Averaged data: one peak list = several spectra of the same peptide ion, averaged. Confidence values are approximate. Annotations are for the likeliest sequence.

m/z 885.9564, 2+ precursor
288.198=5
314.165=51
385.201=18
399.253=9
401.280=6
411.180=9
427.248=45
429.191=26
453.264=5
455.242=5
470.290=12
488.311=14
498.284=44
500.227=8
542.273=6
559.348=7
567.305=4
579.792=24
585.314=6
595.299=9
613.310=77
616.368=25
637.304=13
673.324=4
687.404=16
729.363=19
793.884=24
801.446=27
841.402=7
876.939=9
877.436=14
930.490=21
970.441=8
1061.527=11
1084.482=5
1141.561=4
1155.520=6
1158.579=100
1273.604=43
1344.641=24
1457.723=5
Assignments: 288.20: y2 +IR; 401.28: y3 +L; 488.31: y4 +S; 559.35: y5 +A; 616.37: y6 +G; 687.40: y7 +A; 801.45: y8 +N; 930.49: y9 +E; 1061.53: y10 +M; 1158.58: y11 +P; 579.79: y11(2+); 1273.60: y12 +D; 637.30: y12(2+); 1344.64: y13 +A; 1457.72: y14 +L; 729.36: y14(2+); 793.88: y15(2+) +E; 314.17: b3 +AIE; 427.25: b4 +L; 498.28: b5 +A; 613.31: b6 +D; 841.40: b8 +PM; 970.44: b9 +E; 1084.48: b10 +N; 1155.52: b11 +A; 595.30: b6-18; 399.25: a4; 470.29: a5; 585.31: a6; 876.94: precursor-18(2+); 877.44: precursor-17(2+); 429.19: int. ELAD
Assignment: AIELADPMENAGASLIR 99%
Monoisotopic mass: 1769.8982 Da; Intensity explained: 92%; Bonds covered: 14 of 16; Residues whose order the peaks leave open: A1-I2, I16-R17

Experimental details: The sample was prepared from Zea mays. For these spectra the fragmentation method was CID.